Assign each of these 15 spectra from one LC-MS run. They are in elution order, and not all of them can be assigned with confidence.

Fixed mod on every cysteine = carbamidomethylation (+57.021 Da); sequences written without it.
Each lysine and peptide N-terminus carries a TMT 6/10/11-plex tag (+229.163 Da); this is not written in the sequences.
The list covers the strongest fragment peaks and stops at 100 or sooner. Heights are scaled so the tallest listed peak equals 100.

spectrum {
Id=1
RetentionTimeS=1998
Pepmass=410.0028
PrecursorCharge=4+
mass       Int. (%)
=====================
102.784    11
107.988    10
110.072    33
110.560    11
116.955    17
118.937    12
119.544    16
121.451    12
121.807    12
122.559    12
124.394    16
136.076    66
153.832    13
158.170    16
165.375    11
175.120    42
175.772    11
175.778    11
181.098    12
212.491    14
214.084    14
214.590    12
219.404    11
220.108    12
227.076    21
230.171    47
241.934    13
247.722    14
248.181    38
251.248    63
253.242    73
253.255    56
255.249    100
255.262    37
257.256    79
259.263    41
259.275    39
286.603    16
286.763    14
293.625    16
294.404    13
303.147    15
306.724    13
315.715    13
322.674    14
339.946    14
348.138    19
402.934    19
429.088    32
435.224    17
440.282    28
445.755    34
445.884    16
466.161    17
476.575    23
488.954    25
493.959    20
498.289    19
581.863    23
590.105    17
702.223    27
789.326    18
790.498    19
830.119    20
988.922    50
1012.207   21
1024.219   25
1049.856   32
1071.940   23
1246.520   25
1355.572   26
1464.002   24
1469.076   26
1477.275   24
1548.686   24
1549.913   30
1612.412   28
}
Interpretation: unidentified

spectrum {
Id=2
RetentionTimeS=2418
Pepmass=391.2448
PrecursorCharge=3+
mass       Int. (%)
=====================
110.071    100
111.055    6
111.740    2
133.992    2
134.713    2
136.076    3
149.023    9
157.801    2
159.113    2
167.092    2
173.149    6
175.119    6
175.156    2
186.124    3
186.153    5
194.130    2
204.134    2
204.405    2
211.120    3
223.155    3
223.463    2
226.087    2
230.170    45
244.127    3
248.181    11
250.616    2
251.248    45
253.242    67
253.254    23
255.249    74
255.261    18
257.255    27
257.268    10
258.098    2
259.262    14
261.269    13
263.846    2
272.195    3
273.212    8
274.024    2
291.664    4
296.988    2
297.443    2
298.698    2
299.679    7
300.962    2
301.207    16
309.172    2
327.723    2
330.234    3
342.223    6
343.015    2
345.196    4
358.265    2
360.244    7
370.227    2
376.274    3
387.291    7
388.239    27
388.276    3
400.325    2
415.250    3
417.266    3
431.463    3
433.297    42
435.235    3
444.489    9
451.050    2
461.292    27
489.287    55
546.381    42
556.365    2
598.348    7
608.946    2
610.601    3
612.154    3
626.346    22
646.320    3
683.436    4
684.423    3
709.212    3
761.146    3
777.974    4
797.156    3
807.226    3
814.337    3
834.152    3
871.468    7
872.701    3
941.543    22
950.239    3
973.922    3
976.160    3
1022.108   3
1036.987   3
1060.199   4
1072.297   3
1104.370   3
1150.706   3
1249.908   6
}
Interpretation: ASTHLGK [very low]; or ASTLHGK [very low]
Two adjacent residues could be the other way round.
Peaks accounted for for the leading candidate:
| m/z | ion |
|---|---|
| 110.071 | imm. H |
| 230.170 | cleaved tag |
| 273.212 | a1 |
| 301.207 | b1 |
| 342.223 | y4^2 |
| 358.265 | y1-H2O |
| 360.244 | a2 |
| 370.227 | b2-H2O |
| 376.274 | y1 |
| 388.239 | b2 |
| 433.297 | y2 |
| 461.292 | a3 |
| 489.287 | b3 |
| 546.381 | y3 |
| 598.348 | a4 |
| 626.346 | b4 |
| 683.436 | y4 |

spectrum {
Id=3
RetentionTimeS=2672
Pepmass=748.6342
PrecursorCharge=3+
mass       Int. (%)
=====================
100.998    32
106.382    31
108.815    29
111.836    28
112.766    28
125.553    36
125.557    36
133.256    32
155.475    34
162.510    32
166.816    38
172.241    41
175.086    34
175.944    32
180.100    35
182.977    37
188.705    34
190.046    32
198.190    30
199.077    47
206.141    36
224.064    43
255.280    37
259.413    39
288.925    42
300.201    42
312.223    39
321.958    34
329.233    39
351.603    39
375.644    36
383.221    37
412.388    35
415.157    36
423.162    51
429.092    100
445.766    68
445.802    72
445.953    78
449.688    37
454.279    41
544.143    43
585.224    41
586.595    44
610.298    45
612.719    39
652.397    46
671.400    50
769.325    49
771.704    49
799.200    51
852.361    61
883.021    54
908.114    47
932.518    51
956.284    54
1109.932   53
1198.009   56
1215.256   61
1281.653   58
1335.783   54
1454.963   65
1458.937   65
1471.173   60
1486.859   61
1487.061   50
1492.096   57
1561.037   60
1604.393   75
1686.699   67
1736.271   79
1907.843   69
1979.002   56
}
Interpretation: unknown

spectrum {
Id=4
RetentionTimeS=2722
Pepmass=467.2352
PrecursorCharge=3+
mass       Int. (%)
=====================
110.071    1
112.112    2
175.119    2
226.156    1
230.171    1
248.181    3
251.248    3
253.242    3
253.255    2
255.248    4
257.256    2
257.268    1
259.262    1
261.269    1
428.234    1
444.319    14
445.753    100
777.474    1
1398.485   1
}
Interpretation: unidentified

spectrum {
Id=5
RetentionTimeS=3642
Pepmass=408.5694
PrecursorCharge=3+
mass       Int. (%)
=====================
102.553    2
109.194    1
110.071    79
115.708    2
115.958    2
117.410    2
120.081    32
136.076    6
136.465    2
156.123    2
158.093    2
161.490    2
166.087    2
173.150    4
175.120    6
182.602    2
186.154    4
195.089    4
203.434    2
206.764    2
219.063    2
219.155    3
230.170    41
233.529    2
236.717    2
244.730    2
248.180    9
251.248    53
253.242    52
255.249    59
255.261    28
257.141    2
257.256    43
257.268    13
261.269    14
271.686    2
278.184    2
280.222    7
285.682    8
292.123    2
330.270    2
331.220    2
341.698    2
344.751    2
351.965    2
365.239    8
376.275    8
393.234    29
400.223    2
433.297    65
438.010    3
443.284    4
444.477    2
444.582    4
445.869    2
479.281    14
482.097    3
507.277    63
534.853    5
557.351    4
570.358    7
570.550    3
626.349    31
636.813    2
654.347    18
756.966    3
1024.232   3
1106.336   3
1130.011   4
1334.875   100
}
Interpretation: not identified

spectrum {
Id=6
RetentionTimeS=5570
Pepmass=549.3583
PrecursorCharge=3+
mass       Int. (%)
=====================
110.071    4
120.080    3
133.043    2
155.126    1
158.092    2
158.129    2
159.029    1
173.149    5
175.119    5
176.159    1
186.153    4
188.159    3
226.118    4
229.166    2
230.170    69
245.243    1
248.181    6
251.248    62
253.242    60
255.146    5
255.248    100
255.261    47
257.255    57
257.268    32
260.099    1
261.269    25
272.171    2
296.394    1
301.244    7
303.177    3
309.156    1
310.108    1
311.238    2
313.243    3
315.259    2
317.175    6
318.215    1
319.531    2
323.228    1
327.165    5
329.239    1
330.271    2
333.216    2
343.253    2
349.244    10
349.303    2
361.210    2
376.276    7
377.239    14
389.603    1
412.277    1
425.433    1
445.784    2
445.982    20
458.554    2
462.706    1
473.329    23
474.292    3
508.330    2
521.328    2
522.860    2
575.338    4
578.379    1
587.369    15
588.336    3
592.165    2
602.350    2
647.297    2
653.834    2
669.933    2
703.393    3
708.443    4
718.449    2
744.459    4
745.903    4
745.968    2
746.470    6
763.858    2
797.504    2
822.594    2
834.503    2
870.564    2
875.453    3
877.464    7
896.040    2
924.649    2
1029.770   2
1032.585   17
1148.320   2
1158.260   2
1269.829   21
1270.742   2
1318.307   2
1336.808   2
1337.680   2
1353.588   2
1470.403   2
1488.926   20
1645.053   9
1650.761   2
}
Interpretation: FPQTLKPK [moderate]
Peaks accounted for:
| m/z | ion |
|---|---|
| 120.080 | imm. F |
| 230.170 | cleaved tag |
| 349.244 | a1 |
| 376.276 | y1 |
| 377.239 | b1 |
| 473.329 | y2 |
| 474.292 | b2 |
| 522.860 | y5^2 |
| 587.369 | b6^2 |
| 602.350 | b3 |
| 703.393 | b4 |
| 1269.829 | y7 |

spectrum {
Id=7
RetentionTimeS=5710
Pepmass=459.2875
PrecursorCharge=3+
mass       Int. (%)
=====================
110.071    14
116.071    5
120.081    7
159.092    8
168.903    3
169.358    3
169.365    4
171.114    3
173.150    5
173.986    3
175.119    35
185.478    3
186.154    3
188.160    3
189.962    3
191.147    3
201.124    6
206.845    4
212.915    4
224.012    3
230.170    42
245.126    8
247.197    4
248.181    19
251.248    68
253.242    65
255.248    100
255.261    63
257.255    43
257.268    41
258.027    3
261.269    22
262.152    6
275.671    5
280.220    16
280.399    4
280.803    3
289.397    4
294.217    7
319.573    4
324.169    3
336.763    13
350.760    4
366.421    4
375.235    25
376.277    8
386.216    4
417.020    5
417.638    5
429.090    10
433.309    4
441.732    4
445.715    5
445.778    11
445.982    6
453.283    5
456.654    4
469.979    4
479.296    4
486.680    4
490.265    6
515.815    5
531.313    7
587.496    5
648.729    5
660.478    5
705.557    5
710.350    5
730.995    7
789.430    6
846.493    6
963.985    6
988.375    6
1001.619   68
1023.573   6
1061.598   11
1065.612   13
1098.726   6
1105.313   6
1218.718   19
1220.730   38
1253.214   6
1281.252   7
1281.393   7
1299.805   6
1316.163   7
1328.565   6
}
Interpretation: KLWDISR [high]
Peaks accounted for:
| m/z | ion |
|---|---|
| 159.092 | imm. W |
| 175.119 | y1 |
| 230.170 | cleaved tag |
| 245.126 | y2-NH3 |
| 262.152 | y2 |
| 294.217 | b1^2 |
| 350.760 | b2^2 |
| 375.235 | y3 |
| 386.216 | y6-H2O^2 |
| 453.283 | prec-H2O^3 |
| 490.265 | y4 |
| 789.430 | y6 |
| 1001.619 | b4 |

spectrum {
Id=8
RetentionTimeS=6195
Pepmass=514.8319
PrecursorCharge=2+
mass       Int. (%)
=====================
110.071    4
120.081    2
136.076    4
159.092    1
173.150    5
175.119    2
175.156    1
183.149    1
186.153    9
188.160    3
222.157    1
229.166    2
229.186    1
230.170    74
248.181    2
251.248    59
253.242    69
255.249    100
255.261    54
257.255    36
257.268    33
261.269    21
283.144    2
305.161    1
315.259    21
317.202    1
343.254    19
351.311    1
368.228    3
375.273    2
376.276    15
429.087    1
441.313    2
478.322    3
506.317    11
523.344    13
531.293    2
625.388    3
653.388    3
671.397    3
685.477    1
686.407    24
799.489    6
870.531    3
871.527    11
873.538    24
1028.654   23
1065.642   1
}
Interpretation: no confident match

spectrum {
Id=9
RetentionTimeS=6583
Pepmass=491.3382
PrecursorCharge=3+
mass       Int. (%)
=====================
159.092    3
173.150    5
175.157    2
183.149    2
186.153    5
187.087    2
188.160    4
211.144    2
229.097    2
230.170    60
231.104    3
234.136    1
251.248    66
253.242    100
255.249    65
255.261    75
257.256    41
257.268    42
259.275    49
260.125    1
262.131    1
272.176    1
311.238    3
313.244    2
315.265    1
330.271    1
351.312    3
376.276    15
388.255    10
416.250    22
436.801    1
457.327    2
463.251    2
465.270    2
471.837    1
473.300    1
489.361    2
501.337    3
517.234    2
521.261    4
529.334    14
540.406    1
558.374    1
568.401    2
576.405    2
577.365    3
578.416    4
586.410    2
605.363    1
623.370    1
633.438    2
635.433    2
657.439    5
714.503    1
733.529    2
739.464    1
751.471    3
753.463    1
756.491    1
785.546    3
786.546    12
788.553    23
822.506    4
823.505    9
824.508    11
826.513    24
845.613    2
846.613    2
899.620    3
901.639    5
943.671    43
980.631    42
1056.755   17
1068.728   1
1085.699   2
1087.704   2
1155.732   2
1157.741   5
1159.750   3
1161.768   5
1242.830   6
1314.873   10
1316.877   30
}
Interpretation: none found

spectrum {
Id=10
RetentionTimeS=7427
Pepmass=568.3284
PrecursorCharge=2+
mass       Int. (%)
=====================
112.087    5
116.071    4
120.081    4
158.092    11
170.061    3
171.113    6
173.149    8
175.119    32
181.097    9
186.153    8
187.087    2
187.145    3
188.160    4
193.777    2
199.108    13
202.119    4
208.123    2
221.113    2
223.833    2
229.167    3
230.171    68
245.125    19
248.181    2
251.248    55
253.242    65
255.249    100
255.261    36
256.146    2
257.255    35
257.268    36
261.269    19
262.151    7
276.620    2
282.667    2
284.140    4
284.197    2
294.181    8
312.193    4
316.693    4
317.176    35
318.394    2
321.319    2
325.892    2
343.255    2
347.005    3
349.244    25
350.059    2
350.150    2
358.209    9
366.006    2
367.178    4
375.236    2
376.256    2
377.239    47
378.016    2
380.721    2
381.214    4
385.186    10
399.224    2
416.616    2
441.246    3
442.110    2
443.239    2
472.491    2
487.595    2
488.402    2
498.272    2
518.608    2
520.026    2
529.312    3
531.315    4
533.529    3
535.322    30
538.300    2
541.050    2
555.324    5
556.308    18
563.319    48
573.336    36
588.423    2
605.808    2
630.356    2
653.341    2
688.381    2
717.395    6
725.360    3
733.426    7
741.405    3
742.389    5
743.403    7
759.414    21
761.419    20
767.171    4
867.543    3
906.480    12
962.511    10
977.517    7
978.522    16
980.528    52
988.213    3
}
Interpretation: FWPTISR [moderate]
Peaks accounted for:
| m/z | ion |
|---|---|
| 112.087 | imm. R-NH3 |
| 120.081 | imm. F |
| 158.092 | y1-NH3 |
| 175.119 | y1 |
| 230.171 | cleaved tag |
| 245.125 | y2-NH3 |
| 262.151 | y2 |
| 294.181 | internal PTI-H2O |
| 312.193 | internal PTI |
| 349.244 | a1 |
| 358.209 | y3-NH3 |
| 367.178 | internal WPT-H2O |
| 375.236 | y3 |
| 377.239 | b1 |
| 385.186 | internal WPT |
| 399.224 | internal PTIS |
| 498.272 | internal WPTI |
| 535.322 | a2 |
| 555.324 | y5-H2O |
| 556.308 | y5-NH3 |
| 563.319 | b2 |
| 573.336 | y5 |
| 733.426 | a4 |
| 741.405 | y6-H2O |
| 742.389 | y6-NH3 |
| 743.403 | b4-H2O |
| 759.414 | y6 |
| 761.419 | b4 |

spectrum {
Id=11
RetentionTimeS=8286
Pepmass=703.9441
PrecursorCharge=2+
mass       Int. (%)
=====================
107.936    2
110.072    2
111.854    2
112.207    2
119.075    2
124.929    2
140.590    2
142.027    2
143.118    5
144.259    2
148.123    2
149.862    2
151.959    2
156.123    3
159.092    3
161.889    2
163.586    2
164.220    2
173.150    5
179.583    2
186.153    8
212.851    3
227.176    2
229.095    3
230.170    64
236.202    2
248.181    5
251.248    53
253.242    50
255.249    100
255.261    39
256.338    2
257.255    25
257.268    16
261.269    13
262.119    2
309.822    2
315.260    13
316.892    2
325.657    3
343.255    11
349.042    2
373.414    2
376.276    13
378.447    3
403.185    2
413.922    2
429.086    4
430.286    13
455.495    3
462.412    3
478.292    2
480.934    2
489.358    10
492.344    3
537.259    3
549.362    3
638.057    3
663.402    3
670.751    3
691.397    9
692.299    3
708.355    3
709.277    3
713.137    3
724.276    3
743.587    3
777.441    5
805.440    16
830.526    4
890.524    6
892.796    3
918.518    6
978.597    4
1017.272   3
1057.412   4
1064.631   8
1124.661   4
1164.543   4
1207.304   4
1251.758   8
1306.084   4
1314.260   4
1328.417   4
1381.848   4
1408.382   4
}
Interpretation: ISFNNLLK [high]
Peaks accounted for:
| m/z | ion |
|---|---|
| 230.170 | cleaved tag |
| 315.260 | a1 |
| 343.255 | b1 |
| 376.276 | y1 |
| 430.286 | b2 |
| 489.358 | y2 |
| 549.362 | a3 |
| 663.402 | a4 |
| 691.397 | b4 |
| 777.441 | a5 |
| 805.440 | b5 |
| 830.526 | y5 |
| 890.524 | a6 |
| 918.518 | b6 |
| 1064.631 | y7 |

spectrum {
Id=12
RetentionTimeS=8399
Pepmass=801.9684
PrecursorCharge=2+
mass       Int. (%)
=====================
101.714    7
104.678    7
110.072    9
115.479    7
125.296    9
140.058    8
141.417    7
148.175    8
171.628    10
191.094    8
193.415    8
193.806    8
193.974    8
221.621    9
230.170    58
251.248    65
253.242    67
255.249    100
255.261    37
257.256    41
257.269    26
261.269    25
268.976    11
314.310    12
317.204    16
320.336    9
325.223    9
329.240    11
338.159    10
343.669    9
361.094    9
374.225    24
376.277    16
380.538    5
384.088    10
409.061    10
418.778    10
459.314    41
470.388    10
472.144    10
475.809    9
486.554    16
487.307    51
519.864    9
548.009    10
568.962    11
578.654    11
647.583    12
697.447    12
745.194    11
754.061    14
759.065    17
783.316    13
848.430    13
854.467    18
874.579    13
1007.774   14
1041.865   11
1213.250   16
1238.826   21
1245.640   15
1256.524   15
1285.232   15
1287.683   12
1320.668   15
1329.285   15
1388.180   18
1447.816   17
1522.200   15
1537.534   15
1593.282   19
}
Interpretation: SGLPLYYGFK [low]
Peaks accounted for:
| m/z | ion |
|---|---|
| 230.170 | cleaved tag |
| 317.204 | b1 |
| 374.225 | b2 |
| 376.277 | y1 |
| 459.314 | a3 |
| 487.307 | b3 |
| 697.447 | b5 |

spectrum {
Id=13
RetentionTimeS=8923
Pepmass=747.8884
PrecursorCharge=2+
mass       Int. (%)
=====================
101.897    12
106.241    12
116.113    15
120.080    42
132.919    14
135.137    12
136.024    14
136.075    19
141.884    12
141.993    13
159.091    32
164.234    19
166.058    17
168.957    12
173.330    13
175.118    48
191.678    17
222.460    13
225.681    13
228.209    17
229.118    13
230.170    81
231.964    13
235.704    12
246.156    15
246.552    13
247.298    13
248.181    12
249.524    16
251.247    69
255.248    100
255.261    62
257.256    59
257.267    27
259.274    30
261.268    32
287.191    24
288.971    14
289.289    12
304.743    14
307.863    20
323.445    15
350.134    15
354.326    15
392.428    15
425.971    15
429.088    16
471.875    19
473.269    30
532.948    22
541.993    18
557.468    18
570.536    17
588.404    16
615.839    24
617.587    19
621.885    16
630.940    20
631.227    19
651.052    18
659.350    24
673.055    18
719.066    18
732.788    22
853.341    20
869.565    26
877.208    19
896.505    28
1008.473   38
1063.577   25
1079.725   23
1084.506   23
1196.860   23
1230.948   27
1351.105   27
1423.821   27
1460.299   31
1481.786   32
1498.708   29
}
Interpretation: GWWFSDIQAR [moderate]
Peaks accounted for:
| m/z | ion |
|---|---|
| 120.080 | imm. F |
| 159.091 | imm. W |
| 175.118 | y1 |
| 230.170 | cleaved tag |
| 246.156 | y2 |
| 287.191 | b1 |
| 473.269 | b2 |
| 659.350 | b3 |
| 1008.473 | b6 |

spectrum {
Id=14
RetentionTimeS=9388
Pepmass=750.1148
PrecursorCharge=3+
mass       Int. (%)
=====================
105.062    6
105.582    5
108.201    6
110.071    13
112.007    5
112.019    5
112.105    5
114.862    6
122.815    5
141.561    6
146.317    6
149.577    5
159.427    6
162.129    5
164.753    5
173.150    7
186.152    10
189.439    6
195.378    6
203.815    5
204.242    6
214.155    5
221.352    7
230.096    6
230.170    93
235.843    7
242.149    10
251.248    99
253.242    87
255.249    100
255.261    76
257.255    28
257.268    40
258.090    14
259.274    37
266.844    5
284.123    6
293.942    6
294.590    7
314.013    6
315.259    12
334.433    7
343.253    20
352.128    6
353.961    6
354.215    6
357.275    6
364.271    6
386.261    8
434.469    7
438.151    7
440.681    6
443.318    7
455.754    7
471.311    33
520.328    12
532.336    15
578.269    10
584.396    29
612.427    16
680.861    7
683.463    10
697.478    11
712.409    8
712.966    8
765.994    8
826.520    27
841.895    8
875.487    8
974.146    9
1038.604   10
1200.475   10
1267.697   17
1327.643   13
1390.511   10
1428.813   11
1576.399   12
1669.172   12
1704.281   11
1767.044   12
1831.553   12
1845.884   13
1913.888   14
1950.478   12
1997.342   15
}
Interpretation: LQLLEPFDKWSGK [moderate]
Peaks accounted for:
| m/z | ion |
|---|---|
| 230.170 | cleaved tag |
| 315.259 | a1 |
| 343.253 | b1 |
| 443.318 | a2 |
| 471.311 | b2 |
| 520.328 | y3 |
| 532.336 | y5^2 |
| 584.396 | b3 |
| 697.478 | b4 |
| 826.520 | b5 |

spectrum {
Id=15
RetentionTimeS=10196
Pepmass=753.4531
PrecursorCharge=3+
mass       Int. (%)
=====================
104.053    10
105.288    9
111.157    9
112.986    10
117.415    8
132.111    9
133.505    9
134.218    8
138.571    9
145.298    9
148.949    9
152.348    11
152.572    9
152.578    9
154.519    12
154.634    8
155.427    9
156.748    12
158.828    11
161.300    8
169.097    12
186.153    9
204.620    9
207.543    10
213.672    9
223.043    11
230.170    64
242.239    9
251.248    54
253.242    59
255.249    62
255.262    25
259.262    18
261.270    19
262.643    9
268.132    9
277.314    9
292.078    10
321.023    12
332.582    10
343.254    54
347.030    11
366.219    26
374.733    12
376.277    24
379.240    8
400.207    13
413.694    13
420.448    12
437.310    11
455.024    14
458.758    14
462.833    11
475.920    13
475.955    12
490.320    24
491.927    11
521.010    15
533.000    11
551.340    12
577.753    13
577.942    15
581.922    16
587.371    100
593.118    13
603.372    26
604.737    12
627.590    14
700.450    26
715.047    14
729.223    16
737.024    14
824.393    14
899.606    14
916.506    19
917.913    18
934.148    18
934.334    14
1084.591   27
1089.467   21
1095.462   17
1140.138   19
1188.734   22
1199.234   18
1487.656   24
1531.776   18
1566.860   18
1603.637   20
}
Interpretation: LPYQQGVSMLIVLPNK [high]
Peaks accounted for:
| m/z | ion |
|---|---|
| 104.053 | imm. M |
| 230.170 | cleaved tag |
| 343.254 | b1 |
| 376.277 | y1 |
| 490.320 | y2 |
| 587.371 | y3 |
| 603.372 | b3 |
| 700.450 | y4 |
| 916.506 | b6 |
| 1084.591 | b8-H2O |

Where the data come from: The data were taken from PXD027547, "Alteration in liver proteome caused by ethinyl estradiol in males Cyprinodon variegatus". The specimen is from Cyprinodon variegatus. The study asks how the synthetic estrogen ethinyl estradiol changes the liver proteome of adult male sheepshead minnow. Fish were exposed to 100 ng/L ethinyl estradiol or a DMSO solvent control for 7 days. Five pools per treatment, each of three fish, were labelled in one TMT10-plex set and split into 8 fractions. Sample details: run type: fraction series; material: liver; sex: male; TMT mix: 5 ethinyl estradiol 100 ng/L pools and 5 solvent control (DMSO) pools; time: 7 days exposure. Proteolytic enzyme: trypsin. Data acquired on LTQ Orbitrap Elite.